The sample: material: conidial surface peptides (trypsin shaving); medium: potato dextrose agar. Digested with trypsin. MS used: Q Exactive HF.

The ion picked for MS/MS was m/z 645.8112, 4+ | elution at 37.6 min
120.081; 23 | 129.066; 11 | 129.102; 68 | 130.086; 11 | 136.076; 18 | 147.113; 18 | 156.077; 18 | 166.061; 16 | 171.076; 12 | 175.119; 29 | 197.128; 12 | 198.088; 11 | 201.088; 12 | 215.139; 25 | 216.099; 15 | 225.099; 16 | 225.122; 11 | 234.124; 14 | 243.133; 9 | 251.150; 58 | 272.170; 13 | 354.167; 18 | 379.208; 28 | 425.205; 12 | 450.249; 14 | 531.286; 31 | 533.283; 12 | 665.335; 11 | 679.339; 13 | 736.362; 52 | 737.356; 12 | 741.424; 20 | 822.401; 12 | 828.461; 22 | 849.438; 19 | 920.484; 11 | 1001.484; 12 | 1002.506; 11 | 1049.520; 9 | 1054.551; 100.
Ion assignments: 175.119 (y1), 198.088 (internal-TN-H2O), 216.099 (internal-TN), 225.099 (internal-SH), 251.150 (b2), 272.170 (y2), 379.208 (b3), 450.249 (b4), 531.286 (y5), 533.283 (b5-H2O), 665.335 (b6), 741.424 (y7), 828.461 (y8), 1054.551 (y10)
Shortlist:
* LHQATNTSSSSSTSHPESPLSATPR (prob. 90%)
PTMs: none | Chemical formula: C105H170N34O42 | Precursor error: -2.1 ppm | Bond coverage: 10 of 24 | Measured neutral mass: 2579.216 Da | Cleavage: one end was not made by the enzyme | Stretches of unproven order: L1-H2, T5-N6, T7-H15, P16-E17, P19-L20, S21-T23